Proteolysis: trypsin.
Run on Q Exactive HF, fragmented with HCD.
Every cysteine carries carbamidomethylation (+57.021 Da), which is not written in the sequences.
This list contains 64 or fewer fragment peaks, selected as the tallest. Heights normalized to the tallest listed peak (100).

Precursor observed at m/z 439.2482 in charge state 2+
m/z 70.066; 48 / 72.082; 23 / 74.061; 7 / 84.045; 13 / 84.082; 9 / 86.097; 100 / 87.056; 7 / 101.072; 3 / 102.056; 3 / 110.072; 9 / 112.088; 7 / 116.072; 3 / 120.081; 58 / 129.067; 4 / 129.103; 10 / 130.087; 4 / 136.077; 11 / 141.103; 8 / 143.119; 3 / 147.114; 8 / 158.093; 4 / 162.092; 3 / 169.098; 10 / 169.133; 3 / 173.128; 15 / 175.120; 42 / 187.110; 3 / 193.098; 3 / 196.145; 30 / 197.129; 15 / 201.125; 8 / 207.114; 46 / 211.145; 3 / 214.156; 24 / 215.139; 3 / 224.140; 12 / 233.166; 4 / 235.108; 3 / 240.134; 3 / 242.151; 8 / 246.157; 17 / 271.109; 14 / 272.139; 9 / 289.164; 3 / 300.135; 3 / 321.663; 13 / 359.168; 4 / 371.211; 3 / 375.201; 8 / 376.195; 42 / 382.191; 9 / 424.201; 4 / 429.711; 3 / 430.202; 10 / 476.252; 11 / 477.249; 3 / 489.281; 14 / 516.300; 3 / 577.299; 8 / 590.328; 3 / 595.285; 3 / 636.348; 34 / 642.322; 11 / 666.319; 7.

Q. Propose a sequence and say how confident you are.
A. QIFISGGR
ID confidence: firm, 99%

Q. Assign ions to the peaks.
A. 86.097 is immonium L/I | 120.081 is immonium F | 175.120 is y1 | 376.195 is y4 | 636.348 is y6 | 214.156 is a2 | 173.128 is internal IS-CO | 489.281 is y5 | 84.045 is immonium Q-NH3 | 224.140 is b2-H2O | 272.139 is y3-NH3 | 242.151 is b2 | 201.125 is internal IS | 112.088 is immonium R-NH3 | 158.093 is y1-NH3 | 359.168 is y4-NH3 | 101.072 is a1 | 371.211 is b3-H2O | 289.164 is y3

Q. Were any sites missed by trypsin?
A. Missed cleavages: none.